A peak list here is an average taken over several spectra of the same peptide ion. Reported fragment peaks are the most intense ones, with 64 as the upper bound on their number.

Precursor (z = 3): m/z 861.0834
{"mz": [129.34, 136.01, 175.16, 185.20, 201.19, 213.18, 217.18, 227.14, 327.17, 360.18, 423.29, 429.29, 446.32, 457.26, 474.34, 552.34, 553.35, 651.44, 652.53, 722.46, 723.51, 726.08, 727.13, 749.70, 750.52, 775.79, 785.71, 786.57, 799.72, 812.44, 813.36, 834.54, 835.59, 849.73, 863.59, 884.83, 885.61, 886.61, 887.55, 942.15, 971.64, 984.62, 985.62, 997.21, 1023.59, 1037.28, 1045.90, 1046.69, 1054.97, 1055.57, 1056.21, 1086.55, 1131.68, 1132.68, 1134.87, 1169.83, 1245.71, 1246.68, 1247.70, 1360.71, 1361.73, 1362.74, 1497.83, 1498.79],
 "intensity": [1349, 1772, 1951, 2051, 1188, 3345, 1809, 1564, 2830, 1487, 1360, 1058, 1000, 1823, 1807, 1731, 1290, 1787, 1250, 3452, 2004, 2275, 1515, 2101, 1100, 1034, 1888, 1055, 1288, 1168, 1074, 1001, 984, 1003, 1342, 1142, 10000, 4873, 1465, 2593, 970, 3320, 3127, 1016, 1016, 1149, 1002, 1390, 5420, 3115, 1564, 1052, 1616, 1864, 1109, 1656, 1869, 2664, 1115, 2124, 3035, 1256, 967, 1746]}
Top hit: FPDNPEIGTLHDNFVYAVETFR
Reliability: very strong
Intensity explained: 51%; Residues whose order the peaks leave open: P2-D3, P5-T9, T20-F21
Peak identities: 136.01 [Y immonium], 175.16 [y(1)], 217.18 [a(2)], 227.14 [b(2)-H2O], 360.18 [b(3)], 423.29 [y(3)], 446.32 [a(4)], 457.26 [b(4)-NH3], 474.34 [b(4)], 552.34 [y(4)], 651.44 [y(5)], 722.46 [y(6)], 723.51 [y(6) M+1], 726.08 [b(13)^2+], 749.70 [y(12)^2+], 799.72 [b(14)^2+], 812.44 [y(21)^3+], 885.61 [y(7)], 886.61 [y(7) M+1], 971.64 [b(9)], 984.62 [y(8)], 997.21 [y(17)-H2O^2+], 1054.97 [y(18)^2+], 1131.68 [y(9)], 1245.71 [y(10)], 1360.71 [y(11)], 1497.83 [y(12)]

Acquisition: Origin (species): Zea mays. Fragmentation technique: HCD. Low-resolution MS/MS; allow 0.5 m/z on fragment masses.